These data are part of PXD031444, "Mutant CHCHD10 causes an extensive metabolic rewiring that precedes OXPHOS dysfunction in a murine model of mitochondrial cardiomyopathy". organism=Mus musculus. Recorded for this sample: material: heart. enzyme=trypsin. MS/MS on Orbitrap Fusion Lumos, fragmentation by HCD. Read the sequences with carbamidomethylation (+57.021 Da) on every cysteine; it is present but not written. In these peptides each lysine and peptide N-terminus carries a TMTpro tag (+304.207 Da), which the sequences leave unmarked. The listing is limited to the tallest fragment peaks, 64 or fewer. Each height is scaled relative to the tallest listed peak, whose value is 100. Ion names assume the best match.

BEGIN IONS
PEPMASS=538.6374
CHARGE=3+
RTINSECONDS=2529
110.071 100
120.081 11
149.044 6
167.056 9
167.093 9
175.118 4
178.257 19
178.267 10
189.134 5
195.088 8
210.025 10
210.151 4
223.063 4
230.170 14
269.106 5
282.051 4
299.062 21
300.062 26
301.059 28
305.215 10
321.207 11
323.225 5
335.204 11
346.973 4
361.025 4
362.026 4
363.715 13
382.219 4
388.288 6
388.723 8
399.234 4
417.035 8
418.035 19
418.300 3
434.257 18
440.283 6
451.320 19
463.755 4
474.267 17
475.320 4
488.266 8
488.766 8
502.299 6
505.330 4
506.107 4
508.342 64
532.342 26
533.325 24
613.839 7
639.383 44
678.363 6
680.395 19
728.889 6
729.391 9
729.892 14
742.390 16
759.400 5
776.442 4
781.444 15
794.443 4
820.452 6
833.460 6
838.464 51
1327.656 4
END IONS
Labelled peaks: 110.071 is imm. H, 120.081 is imm. F, 167.093 is internal-GH-CO, 195.088 is internal-GH, 269.106 is internal-HM, 305.215 is cleaved tag, 388.723 is y4²⁺, 434.257 is b1, 451.320 is y1, 488.266 is b6²⁺, 488.766 is b6²⁺ M+1, 505.330 is a2, 508.342 is y2, 533.325 is b2, 639.383 is y3, 680.395 is b3, 776.442 is y4, 781.444 is b4, 820.452 is b5-H2O, 833.460 is y5, 838.464 is b5
Suggested sequence: EVFTGHMGK (99%)
Modifications: only the fixed ones | Formula: C60[13C]14H118N14[15N]4O19S | Intensity explained: 52% | Bond coverage: 8 of 8 | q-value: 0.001 | Termini: one end was not made by the enzyme | Order not shown by the fragments: none